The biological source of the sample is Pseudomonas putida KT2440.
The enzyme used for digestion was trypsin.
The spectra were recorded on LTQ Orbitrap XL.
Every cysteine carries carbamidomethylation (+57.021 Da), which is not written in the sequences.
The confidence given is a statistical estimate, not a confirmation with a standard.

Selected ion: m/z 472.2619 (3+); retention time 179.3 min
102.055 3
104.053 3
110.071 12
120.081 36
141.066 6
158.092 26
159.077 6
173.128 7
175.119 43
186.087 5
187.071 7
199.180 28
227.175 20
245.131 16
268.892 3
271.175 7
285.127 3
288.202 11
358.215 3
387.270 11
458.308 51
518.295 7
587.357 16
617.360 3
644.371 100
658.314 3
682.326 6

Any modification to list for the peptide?
Negative.

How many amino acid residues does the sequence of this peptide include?
The peptide has 13 residues.

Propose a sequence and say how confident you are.
LLMADNIGEAVLR
Assignment confidence: 0.99

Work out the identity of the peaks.
102.055	imm(E)
104.053	imm(M)
158.092	y1-17
159.077	AD-28 internal
175.119	y1
187.071	AD internal
199.180	a2
227.175	b2
245.131	LM internal
271.175	y2-17
288.202	y2
358.215	b3
387.270	y3
458.308	y4
587.357	y5
644.371	y6
658.314	b6